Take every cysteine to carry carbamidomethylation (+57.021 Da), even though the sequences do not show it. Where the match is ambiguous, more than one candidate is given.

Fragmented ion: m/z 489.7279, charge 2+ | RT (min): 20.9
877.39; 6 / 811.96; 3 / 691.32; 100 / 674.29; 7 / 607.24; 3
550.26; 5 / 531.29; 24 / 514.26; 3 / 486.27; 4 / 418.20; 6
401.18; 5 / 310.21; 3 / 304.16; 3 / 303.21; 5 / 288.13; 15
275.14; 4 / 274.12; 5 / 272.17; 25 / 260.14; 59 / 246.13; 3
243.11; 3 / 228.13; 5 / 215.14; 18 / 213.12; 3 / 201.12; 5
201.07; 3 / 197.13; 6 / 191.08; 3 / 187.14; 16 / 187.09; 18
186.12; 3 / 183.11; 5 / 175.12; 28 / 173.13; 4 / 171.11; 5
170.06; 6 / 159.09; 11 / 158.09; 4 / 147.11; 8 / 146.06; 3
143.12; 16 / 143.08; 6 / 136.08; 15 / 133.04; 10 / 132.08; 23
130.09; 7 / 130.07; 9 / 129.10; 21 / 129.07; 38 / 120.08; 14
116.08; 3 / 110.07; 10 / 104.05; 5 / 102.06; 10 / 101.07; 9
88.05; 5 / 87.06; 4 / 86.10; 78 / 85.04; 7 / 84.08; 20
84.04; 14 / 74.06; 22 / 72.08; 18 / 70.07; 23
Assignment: TWCLNER (confident)
Monoisotopic mass: 977.4389 Da; Precursor mass error: +2.4 ppm; Matched intensity: 51%; Backbone bonds with an ion: 6 of 6; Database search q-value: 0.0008; Organism: Pseudoramibacter alactolyticus; Precursor neutral mass: 977.441 Da; Order not shown by the fragments: none
Explained peaks:
175.12,y1
304.16,y2
418.20,y3
531.29,y4
691.32,y5
877.39,y6
288.13,b2
158.09,y1-17
401.18,y3-17
514.26,y4-17
674.29,y5-17
74.06,a1
260.14,a2
228.13,int LN
246.13,int CL-28
274.12,int CL
84.04,Imm-E-18
86.10,Imm-L/I
87.06,Imm-N
102.06,Imm-E
133.04,Imm-C(cam)
159.09,Imm-W

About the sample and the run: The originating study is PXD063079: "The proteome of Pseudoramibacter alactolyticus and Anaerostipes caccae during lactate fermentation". Species listed for the study: Anaerostipes caccae and Pseudoramibacter alactolyticus. Sample details: material: cells; time: mid-exponential phase. Digested with trypsin. Instrument = Q Exactive; fragmentation = HCD.